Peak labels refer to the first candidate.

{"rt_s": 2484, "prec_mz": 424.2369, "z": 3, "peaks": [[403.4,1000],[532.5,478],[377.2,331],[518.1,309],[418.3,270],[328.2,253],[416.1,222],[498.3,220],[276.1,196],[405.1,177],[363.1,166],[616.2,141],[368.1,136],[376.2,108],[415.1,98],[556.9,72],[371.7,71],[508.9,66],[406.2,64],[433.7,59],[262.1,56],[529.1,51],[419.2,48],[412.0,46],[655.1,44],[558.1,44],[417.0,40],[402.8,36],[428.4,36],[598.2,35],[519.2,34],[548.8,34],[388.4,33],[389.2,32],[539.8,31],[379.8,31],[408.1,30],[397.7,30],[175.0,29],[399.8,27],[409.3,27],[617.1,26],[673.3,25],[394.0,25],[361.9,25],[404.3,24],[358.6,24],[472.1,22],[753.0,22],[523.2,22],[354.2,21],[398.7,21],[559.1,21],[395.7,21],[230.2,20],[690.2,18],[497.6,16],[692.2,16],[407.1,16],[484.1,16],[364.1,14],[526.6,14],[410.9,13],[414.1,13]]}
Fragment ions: 175.0 [y(1)], 276.1 [y(2)], 405.1 [y(3)], 518.1 [y(4)], 328.2 [y(5)(2+)], 371.7 [y(6)(2+)], 416.1 [b(2)], 616.2 [b(4)], 377.2 [b(5)(2+)], 433.7 [b(6)(2+)], 498.3 [b(7)(2+)], 368.1 [b(5)-H2O(2+)], 363.1 [y(6)-NH3(2+) or y(6)-H2O(2+)], 418.3 [precursor-H2O(3+)], 406.2 [y(3) M+1], 417.0 [b(2) M+1], 519.2 [y(4) M+1], 617.1 [b(4) M+1]
Rank 1: (+229.16)-ADLSHIETR 0.99
PTMs: a TMT 6/10/11-plex tag on the N-terminus
Molecular formula: C51[13C]4H92N15[15N]O18
Theoretical neutral mass: 1269.6880 Da
Explained intensity: 48%
Bond coverage: 7 of 8
Protein: Malate dehydrogenase, mitochondrial (Mdh2, P08249)

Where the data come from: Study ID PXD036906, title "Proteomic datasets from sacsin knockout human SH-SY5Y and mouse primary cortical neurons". The material is from Mus musculus. The protease used was trypsin. The peptide ions were fragmented by CID. Fragment masses are of low resolution, good to about 0.5 m/z.